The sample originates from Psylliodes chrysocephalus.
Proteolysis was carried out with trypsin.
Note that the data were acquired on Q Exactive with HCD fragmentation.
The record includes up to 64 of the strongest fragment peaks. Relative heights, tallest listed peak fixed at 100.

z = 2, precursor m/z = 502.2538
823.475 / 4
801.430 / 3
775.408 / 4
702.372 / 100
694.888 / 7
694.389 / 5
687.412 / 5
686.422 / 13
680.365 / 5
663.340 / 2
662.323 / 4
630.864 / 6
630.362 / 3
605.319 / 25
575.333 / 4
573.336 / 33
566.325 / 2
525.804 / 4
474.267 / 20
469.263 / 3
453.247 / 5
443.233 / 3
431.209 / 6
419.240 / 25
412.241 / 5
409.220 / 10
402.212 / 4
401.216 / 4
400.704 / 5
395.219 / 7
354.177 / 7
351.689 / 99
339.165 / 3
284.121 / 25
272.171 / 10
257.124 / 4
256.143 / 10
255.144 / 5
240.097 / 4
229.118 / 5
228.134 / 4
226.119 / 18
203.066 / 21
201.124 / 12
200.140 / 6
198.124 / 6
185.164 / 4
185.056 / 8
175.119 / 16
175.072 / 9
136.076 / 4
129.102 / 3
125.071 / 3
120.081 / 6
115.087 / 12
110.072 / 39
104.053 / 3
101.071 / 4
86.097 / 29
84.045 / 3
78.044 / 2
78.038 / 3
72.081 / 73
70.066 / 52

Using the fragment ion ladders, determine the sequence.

The precursor is at m/z 502.2538, its charge is 2+, and its neutral mass is 1002.493 Da.

Here is the y series, read from the C-terminus and starting from water plus a proton (19.018):
y1 175.119: +156.101 = R
y2 272.171: +97.052 = P
y3 419.240: +147.069 = F
y4 605.319: +186.079 = W
y5 702.372: +97.053 = P
Final y -> MH+: 301.13 = a gap of unknown composition

These steps get as far as <gap 301.13>PWFPR, leaving the gaps open.

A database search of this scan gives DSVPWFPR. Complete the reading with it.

Gap 301.13 -> DSV (301.127)
Calculated mass 1002.492 Da; observed 1002.493 Da.

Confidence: 99%
Peak labels:
immonium P: 70.066
immonium V: 72.081
immonium F: 120.081
a2: 175.072
y1: 175.119
b2-H2O: 185.056
b2: 203.066
y2-NH3: 255.144
y2: 272.171
b3-H2O: 284.121
y5++: 351.689
y3-NH3: 402.212
y3: 419.240
int. PWF: 431.209
y4: 605.319
y5: 702.372